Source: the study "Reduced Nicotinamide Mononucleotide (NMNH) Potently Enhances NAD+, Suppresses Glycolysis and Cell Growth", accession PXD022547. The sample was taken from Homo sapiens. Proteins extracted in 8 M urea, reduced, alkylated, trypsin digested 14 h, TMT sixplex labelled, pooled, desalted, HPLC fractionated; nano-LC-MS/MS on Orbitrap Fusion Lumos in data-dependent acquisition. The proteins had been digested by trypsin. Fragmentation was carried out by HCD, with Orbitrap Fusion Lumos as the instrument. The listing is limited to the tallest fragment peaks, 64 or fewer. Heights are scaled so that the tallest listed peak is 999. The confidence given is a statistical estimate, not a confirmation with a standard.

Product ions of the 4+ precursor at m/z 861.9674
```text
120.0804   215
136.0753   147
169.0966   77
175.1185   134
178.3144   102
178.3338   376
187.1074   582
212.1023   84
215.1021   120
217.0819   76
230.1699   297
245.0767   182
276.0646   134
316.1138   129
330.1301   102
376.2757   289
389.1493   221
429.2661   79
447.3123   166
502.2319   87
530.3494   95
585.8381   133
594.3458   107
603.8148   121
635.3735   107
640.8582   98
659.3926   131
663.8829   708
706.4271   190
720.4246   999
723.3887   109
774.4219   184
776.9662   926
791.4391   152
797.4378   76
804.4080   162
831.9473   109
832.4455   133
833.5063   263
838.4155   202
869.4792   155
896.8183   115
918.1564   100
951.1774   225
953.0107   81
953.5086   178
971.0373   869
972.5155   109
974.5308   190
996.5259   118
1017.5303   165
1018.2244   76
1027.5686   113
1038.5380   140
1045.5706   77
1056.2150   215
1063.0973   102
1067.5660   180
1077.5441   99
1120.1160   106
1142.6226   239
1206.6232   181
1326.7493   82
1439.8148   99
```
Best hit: (+229.16)-LGRPTLSSEVGIIIC(+57.02)DIANPASLDEM(+15.99)AK(+229.16)
Assignment confidence: 0.99
PTMs: a TMT 6/10/11-plex tag on the N-terminus, carbamidomethylation on C15, oxidation on M26 and a TMT 6/10/11-plex tag on K28; Formula: C143[13C]8H256N36[15N]2O48S2; Mass error: -0.1 ppm; Share of listed intensity explained: 62%; Bond coverage: 16 of 27; Source protein: Saccharopine dehydrogenase-like oxidoreductase (SCCPDH, Q8NBX0); Organism: Homo sapiens; Measured neutral mass: 3443.840 Da; Stretches of unproven order: L1-E9, C15-D16, P20-A21, S22-L23
Assigned peaks:
```text
120.0804   215 ?
136.0753   147 ?
169.0966   77 internal PA
175.1185   134 ?
178.3144   102 ?
178.3338   376 ?
187.1074   582 ?
212.1023   84 internal NP
215.1021   120 ?
217.0819   76 internal SE
230.1699   297 tag ion
245.0767   182 internal DE
276.0646   134 internal C(+57.02)D
316.1138   129 ?
330.1301   102 ?
376.2757   289 y(1)
389.1493   221 internal IC(+57.02)D
429.2661   79 ?
447.3123   166 y(2)
502.2319   87 internal IIC(+57.02)D
530.3494   95 y(3)-CH4SO
585.8381   133 b(9)++
594.3458   107 y(3)
603.8148   121 y(9)++
635.3735   107 b(10)++
640.8582   98 ?
659.3926   131 y(4)-CH4SO
663.8829   708 b(11)++
706.4271   190 ?
720.4246   999 b(12)++
723.3887   109 y(4)
774.4219   184 y(5)-CH4SO
776.9662   926 b(13)++
791.4391   152 ?
797.4378   76 ?
804.4080   162 ?
831.9473   109 ?
832.4455   133 ?
833.5063   263 b(14)++
838.4155   202 y(5)
869.4792   155 ?
896.8183   115 ?
918.1564   100 ?
951.1774   225 ?
953.0107   81 ?
953.5086   178 ?
971.0373   869 b(16)++
972.5155   109 ?
974.5308   190 y(7)-CH4SO
996.5259   118 ?
1017.5303   165 ?
1018.2244   76 ?
1027.5686   113 b(17)++
1038.5380   140 y(7)
1045.5706   77 y(8)-CH4SO
1056.2150   215 ?
1063.0973   102 b(18)++
1067.5660   180 ?
1077.5441   99 ?
1120.1160   106 b(19)++
1142.6226   239 y(9)-CH4SO
1206.6232   181 y(9)
1326.7493   82 b(11)
1439.8148   99 ?
```